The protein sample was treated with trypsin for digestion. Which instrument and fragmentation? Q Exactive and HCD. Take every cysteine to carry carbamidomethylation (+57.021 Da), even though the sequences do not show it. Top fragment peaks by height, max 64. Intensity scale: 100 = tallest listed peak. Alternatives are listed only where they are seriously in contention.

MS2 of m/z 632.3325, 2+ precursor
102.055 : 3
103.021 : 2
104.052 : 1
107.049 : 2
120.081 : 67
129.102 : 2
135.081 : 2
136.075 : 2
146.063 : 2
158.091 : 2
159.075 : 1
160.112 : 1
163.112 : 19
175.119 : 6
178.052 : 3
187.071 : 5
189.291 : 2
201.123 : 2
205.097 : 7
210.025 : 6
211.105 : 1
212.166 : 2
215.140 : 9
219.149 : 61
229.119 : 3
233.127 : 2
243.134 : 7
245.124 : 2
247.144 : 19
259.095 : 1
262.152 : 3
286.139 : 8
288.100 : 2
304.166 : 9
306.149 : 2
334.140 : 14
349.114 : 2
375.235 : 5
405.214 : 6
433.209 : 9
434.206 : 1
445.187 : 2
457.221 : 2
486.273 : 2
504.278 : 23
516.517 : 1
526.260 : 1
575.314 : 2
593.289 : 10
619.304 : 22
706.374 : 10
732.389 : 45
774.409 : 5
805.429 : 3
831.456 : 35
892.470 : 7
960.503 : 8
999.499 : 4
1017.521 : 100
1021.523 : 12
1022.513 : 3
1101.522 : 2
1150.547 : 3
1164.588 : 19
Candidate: VFGEVLDELSR
ID confidence: 99%
Mods: none | Calculated monoisotopic mass: 1262.6507 Da | Precursor mass error: -0.2 ppm | Matched intensity: 80% | Bond coverage: 10 of 10 | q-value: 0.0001 | Neutral mass: 1262.650 Da | Order taken from the database: none
Fragment ions: imm E 102.055, imm F 120.081, y1-NH3+ 158.091, int(GE-CO) 159.075, y1+ 175.119, int(GE) 187.071, int(LS) 201.123, int(FG) 205.097, int(EL-CO) 215.140, a2+ 219.149, int(EV) 229.119, int(EL) 243.134, y2-NH3+ 245.124, b2+ 247.144, y2+ 262.152, int(GEV) 286.139, b3+ 304.166, int(FGE) 334.140, y3+ 375.235, a4+ 405.214, b4+ 433.209, y4+ 504.278, y5+ 619.304, y6+ 732.389, y7+ 831.456, y8+ 960.503, y9+ 1017.521, y10+ 1164.588